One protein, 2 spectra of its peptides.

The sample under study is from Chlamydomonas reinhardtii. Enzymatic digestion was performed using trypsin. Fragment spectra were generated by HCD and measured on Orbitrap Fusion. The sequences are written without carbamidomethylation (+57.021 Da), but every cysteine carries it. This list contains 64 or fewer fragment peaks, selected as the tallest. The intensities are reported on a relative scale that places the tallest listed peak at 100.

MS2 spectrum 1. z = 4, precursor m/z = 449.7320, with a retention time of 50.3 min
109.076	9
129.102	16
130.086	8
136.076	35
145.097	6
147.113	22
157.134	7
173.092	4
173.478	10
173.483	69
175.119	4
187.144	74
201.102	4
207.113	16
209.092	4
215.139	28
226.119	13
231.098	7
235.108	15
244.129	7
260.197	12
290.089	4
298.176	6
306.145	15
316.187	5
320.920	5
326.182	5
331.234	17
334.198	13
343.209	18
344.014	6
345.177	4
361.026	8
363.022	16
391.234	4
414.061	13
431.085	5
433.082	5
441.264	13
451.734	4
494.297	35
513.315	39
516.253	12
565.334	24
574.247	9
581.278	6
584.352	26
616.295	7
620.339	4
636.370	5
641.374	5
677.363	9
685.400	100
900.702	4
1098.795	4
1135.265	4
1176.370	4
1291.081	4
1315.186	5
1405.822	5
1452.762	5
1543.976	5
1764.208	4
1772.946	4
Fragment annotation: 494.297 = y4; 136.076 = imm. Y; 565.334 = y5; 147.113 = y1; 331.234 = y3; 129.102 = y1-H2O; 306.145 = internal AAY; 226.119 = b2-H2O; 260.197 = y2; 516.253 = b9++; 574.247 = b5; 130.086 = y1-NH3; 616.295 = b11++; 244.129 = b2; 636.370 = y6; 173.092 = b3++; 345.177 = b3; 451.734 = b8++
First choice: DKTNDKVTEEAAYAIK 99%
Probable co-eluting peptide: TLTAGLPAR (2+), giving 175.119 = y1; 215.139 = b2; 316.187 = b3; 343.209 = y3; 513.315 = y5; 584.352 = y6; 685.400 = y7

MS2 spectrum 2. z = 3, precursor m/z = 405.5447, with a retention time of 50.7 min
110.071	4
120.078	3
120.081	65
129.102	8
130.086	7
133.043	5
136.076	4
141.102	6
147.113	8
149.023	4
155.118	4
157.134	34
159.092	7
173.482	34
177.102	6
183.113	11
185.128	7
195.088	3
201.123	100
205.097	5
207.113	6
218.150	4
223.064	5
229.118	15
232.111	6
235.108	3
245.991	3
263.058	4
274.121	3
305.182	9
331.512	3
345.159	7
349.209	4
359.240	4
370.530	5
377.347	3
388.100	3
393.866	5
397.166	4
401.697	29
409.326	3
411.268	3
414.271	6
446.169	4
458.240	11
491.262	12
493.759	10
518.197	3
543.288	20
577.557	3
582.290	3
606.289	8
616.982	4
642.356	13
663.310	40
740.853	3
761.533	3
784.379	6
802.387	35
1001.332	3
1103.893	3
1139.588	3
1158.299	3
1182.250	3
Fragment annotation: 201.123 = a2; 802.387 = y7; 401.697 = y7++; 543.288 = y5; 229.118 = b2; 642.356 = y6; 458.240 = y8++; 493.759 = y9++; 129.102 = y1-H2O; 147.113 = y1; 130.086 = y1-NH3; 345.159 = internal AIC; 784.379 = y7-H2O; 133.043 = imm. C(cam); 349.209 = y3; 397.166 = internal CVH; 110.071 = imm. H
First choice: DLAICVHGTTK 99%

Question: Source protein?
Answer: Isocitrate dehydrogenase [NADP] (CHLRE_04g214500v5, A0A2K3DTT8).

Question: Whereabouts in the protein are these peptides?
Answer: DKTNDKVTEEAAYAIK (81-96), DLAICVHGTTK (405-415).

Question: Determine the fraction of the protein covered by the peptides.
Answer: Sequence coverage: 27/443 residues, 6%.